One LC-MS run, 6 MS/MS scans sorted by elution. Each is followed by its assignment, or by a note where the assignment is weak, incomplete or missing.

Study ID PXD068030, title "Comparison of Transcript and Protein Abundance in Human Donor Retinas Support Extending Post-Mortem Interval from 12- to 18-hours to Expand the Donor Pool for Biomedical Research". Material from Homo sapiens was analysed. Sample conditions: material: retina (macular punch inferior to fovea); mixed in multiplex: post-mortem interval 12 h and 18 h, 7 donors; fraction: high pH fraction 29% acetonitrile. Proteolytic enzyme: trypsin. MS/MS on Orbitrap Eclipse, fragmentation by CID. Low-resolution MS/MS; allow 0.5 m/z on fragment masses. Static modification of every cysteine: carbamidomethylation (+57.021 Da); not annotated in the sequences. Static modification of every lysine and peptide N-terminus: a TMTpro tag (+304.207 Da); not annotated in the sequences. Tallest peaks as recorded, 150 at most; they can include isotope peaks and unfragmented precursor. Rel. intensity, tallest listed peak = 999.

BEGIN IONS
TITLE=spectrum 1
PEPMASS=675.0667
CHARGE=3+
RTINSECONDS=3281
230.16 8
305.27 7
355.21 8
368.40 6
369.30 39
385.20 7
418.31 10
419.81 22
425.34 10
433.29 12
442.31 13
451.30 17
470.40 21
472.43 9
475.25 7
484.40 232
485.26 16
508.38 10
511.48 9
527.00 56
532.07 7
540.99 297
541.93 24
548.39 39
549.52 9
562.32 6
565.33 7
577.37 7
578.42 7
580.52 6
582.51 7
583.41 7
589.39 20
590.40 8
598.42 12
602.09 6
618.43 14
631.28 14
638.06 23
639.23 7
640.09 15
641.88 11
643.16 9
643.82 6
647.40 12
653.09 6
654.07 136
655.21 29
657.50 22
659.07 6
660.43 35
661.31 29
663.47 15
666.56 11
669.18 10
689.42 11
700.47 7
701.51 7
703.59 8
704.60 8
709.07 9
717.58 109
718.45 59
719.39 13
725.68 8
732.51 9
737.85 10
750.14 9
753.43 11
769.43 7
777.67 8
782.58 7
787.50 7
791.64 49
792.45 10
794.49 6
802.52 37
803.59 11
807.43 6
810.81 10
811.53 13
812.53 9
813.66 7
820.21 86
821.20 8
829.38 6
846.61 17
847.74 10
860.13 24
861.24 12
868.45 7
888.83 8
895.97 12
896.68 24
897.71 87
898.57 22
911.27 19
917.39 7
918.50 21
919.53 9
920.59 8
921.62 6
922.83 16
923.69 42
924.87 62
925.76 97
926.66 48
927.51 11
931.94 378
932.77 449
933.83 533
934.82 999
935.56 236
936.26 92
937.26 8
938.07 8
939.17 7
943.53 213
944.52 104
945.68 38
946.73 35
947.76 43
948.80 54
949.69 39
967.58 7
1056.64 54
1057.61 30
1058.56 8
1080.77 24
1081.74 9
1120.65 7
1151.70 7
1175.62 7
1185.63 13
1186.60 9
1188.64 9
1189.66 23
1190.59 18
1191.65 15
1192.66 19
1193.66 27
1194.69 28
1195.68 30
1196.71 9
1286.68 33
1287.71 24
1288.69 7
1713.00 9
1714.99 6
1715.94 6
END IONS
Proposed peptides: {"KTEIPEQFGPIR": "99%"}
Calculated mass: 2022.1759 Da | Error: +1.2 ppm | Bond coverage: 8 of 11 | Measured neutral mass: 2022.178 Da
What each peak is: 540.99 = b4^2, 484.40 = b3^2, 943.53 = y8, 654.07 = b6^2, 717.58 = y6, 944.52 = y8 13C, 820.21 = b9^2, 718.45 = y6 13C, 1056.64 = y9, 791.64 = b8^2, 369.30 = b1^2, 1286.68 = y11, 1057.61 = y9 13C, 1080.77 = b4, 1287.71 = y11 13C, 419.81 = b2^2, 589.39 = y5, 1081.74 = b4 13C, 590.40 = y5 13C

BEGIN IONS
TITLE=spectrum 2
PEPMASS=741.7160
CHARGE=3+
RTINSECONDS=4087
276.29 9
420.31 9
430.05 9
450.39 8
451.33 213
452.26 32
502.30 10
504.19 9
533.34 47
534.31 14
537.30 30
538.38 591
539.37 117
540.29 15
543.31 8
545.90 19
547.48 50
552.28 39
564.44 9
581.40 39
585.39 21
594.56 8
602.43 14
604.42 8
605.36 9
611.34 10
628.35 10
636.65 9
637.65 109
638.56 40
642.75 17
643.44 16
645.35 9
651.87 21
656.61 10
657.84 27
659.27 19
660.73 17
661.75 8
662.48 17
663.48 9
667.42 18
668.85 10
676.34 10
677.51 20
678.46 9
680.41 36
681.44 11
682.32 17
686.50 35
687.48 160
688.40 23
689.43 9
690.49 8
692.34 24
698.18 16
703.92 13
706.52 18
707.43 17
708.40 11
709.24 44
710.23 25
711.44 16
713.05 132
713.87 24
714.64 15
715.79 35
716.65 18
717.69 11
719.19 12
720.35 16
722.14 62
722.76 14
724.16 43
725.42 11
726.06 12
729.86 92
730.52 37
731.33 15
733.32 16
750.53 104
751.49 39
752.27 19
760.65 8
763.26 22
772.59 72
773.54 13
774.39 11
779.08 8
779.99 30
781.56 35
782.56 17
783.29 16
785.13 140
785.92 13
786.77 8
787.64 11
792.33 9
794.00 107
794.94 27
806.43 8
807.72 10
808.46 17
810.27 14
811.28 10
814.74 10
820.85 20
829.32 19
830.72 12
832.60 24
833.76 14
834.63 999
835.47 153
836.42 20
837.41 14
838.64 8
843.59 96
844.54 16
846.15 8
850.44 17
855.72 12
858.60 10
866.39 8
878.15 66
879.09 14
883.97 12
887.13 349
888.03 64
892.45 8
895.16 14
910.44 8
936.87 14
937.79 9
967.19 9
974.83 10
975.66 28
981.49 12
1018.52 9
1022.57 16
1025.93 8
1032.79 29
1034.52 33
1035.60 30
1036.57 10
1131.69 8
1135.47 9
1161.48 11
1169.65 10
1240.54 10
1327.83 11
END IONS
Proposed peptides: {"DIPNMFM(+15.99)DSAGSVSK": "75%", "DIPNM(+15.99)FMDSAGSVSK": "20%"}
Measured neutral mass: 2222.126 Da
What each peak is for the leading candidate: 834.63 = b13-18^2, 538.38 = y2, 887.13 = b14^2, 451.33 = y1, 785.13 = b12-18^2, 713.05 = b10-18^2, 539.37 = y2 13C, 794.00 = b12^2, 750.53 = b11^2, 843.59 = b13^2, 533.34 = b2, 781.56 = y5, 686.50 = b9^2, 452.26 = y1 13C, 585.39 = b7^2, 782.56 = y5 13C, 534.31 = b2 13C

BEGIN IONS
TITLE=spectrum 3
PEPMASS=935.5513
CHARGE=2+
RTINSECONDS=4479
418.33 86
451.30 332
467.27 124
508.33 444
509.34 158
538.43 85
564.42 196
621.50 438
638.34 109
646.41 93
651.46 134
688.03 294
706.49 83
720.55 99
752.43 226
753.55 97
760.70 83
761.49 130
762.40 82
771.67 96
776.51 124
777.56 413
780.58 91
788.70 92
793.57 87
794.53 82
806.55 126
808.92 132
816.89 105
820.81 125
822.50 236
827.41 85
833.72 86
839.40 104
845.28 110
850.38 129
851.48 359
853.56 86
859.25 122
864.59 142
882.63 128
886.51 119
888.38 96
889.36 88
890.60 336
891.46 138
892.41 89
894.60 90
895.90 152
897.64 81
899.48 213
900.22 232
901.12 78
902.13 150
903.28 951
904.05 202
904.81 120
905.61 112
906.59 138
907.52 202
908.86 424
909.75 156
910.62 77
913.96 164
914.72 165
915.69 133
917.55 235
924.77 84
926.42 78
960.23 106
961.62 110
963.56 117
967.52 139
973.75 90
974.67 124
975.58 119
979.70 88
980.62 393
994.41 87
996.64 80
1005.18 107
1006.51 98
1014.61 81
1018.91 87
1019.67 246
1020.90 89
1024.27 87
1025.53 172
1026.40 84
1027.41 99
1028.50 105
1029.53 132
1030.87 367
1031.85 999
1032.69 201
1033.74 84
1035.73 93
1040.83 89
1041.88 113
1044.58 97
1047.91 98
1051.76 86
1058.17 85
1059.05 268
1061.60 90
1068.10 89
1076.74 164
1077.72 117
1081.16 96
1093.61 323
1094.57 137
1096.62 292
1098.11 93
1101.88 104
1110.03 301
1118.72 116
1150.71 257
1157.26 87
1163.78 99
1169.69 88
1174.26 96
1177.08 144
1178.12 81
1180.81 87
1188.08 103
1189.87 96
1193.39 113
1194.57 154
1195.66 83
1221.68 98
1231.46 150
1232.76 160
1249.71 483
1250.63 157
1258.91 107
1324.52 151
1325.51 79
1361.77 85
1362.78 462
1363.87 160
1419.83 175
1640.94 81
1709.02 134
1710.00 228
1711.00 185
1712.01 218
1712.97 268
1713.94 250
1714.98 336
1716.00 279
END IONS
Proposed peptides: {"GFENVELGVIGK": "99%"}
Calculated mass: 1869.0857 Da | Error: +1.3 ppm | Bond coverage: 10 of 11 | Measured neutral mass: 1869.088 Da
What each peak is: 1249.71 = b9, 1362.78 = b10, 508.33 = y2, 621.50 = y3, 777.56 = y5, 980.62 = b6, 851.48 = b5, 890.60 = y6, 451.30 = y1, 1093.61 = b7, 1150.71 = b8, 1019.67 = y7, 752.43 = b4, 1419.83 = b11, 1232.76 = y9, 1363.87 = b10 13C, 509.34 = b2, 1250.63 = b9 13C, 891.46 = y6 13C, 1094.57 = b7 13C, 1118.72 = y8, 638.34 = b3, 720.55 = y4, 753.55 = b4 13C, 1361.77 = y10, 926.42 = parent-18^2

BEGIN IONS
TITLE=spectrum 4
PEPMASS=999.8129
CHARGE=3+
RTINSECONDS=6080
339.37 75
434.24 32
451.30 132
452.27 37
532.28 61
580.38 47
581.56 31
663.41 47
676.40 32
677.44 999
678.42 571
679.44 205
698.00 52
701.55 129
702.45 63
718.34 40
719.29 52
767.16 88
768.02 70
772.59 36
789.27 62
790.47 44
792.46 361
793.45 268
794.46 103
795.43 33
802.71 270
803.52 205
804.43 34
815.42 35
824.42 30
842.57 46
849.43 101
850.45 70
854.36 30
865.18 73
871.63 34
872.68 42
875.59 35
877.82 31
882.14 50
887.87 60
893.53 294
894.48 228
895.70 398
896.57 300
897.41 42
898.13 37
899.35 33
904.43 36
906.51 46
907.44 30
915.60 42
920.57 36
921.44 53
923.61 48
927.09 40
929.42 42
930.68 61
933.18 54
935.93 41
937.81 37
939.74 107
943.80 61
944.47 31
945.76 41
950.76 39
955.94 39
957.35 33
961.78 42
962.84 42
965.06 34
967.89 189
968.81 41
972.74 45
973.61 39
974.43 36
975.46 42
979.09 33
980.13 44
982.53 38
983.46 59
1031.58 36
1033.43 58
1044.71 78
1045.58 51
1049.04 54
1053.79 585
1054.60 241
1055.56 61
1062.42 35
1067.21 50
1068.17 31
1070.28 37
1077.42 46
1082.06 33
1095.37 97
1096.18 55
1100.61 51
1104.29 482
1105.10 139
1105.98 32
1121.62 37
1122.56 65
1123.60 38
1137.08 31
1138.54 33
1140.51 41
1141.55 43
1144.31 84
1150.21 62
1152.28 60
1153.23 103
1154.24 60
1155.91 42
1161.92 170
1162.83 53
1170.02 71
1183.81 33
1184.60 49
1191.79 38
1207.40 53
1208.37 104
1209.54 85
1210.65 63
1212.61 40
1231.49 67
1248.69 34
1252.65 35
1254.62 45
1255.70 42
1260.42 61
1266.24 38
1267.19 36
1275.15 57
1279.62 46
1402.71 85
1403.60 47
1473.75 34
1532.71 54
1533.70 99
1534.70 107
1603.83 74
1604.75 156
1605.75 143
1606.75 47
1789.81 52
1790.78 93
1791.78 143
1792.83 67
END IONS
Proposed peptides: {"ENDWGFSNFMAWSEVTDPEK": "99%"}
Calculated mass: 2996.4148 Da | Error: +0.7 ppm | Bond coverage: 16 of 19 | Measured neutral mass: 2996.417 Da
What each peak is: 677.44 = y3, 678.42 = y3 13C, 895.70 = b12^2, 792.46 = y4, 893.53 = y5, 802.71 = b11^2, 451.30 = y1, 701.55 = b9^2, 849.43 = b4, 767.16 = b10^2, 1603.83 = b11, 850.45 = b4 13C, 1122.56 = b7-18, 1532.71 = b10, 1789.81 = b12, 580.38 = y2, 663.41 = b3, 906.51 = b5, 1254.62 = b8, 1255.70 = b8 13C, 1140.51 = b7, 1121.62 = y7, 452.27 = y1 13C, 434.24 = b1, 907.44 = b5 13C

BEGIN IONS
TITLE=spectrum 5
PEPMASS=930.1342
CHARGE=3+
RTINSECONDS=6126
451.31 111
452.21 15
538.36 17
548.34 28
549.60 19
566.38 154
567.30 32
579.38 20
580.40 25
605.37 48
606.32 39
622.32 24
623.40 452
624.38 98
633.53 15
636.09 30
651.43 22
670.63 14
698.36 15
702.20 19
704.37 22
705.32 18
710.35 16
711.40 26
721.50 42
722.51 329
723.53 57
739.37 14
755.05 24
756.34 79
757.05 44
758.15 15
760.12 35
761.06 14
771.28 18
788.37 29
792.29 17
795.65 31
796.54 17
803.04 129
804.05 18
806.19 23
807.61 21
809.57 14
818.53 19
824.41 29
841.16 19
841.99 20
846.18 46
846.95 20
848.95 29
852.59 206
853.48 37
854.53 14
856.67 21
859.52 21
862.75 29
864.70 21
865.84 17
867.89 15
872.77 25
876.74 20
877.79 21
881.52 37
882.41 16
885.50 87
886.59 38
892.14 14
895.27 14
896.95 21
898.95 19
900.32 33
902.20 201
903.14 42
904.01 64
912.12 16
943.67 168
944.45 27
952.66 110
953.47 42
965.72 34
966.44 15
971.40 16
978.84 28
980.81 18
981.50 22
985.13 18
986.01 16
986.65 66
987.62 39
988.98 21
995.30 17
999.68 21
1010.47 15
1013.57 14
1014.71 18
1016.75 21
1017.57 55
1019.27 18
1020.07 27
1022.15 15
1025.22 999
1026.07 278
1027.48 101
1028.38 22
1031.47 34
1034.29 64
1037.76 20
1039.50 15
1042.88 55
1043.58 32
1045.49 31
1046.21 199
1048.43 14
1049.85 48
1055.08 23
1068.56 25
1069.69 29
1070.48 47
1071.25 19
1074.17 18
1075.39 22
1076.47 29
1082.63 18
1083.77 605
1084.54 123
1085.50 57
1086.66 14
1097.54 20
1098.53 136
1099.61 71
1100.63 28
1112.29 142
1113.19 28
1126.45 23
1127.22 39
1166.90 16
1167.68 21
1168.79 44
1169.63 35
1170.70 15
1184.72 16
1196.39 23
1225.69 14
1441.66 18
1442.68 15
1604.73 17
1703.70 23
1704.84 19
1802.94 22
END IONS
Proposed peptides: {"EFEMWAPDMYVVTYVGDK": "99%"}
Calculated mass: 2787.3785 Da | Error: +0.8 ppm | Bond coverage: 10 of 17 | Measured neutral mass: 2787.381 Da
What each peak is: 1025.22 = b14-18^2, 1083.77 = b15^2, 623.40 = y3, 722.51 = y4, 852.59 = b11^2, 902.20 = b12^2, 943.67 = b13-18^2, 566.38 = y2, 1112.29 = b16^2, 1098.53 = b6, 803.04 = b10^2, 451.31 = y1, 952.66 = b13^2, 1027.48 = b5, 624.38 = y3 13C, 885.50 = y5, 1099.61 = b6 13C, 986.65 = y6, 723.53 = y4 13C, 605.37 = y3-18, 987.62 = y6 13C, 886.59 = y5 13C, 881.52 = y13^2, 567.30 = y2 13C, 548.34 = y2-18, 1068.56 = y7-17, 1703.70 = b11, 1802.94 = b12, 1028.38 = b5 13C, 1704.84 = b11 13C, 452.21 = y1 13C

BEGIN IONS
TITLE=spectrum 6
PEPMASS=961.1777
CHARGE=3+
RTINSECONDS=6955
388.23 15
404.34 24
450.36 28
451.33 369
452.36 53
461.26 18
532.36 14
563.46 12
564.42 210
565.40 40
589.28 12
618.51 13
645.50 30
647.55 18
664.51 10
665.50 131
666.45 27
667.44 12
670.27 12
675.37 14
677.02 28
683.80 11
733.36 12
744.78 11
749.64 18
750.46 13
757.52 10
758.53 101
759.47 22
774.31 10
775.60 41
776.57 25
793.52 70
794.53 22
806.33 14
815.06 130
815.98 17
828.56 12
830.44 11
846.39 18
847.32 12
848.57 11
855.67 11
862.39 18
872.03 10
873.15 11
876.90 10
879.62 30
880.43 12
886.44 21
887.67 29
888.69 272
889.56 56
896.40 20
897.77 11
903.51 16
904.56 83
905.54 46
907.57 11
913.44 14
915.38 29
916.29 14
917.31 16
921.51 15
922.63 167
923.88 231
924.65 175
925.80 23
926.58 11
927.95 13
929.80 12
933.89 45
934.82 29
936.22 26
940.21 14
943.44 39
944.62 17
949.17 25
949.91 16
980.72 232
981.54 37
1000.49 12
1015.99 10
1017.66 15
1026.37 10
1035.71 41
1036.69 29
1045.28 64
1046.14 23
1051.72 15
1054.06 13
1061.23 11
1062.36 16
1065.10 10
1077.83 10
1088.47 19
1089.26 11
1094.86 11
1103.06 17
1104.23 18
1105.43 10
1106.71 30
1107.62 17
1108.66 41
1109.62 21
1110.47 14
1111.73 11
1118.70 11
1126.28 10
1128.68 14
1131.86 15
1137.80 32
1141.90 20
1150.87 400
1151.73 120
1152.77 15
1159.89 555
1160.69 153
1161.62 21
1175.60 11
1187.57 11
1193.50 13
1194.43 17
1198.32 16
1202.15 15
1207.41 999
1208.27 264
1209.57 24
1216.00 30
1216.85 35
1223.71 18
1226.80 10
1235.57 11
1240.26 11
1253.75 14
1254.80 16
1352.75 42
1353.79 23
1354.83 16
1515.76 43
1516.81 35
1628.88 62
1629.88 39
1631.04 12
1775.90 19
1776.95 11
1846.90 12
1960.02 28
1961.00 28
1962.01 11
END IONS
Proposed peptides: {"VQLSNDFDEYIM(+15.99)AIEQTIK": "99%"}
Calculated mass: 2880.5076 Da | Error: +1.3 ppm | Bond coverage: 13 of 18 | Measured neutral mass: 2880.511 Da
What each peak is: 1207.41 = b18-18^2, 1159.89 = b17^2, 1150.87 = b17-18^2, 451.33 = y1, 888.69 = b12^2, 980.72 = b14^2, 923.88 = b13^2, 564.42 = y2, 922.63 = y5, 665.50 = y3, 815.06 = b11^2, 758.53 = b10^2, 904.56 = y5-18, 793.52 = y4, 1045.28 = b15^2, 1628.88 = b11, 452.36 = y1 13C, 1515.76 = b10, 1352.75 = b9, 1035.71 = y6, 1108.66 = b7, 775.60 = y4-18, 565.40 = y2 13C, 1629.88 = b11 13C, 1516.81 = b10 13C, 645.50 = b3, 1106.71 = y7, 1036.69 = y6 13C, 887.67 = y12^2, 677.02 = b9^2, 1960.02 = b14, 1961.00 = b14 13C, 666.45 = y3 13C, 404.34 = b1, 1353.79 = b9 13C, 794.53 = y4 13C, 1109.62 = b7 13C, 1107.62 = y7 13C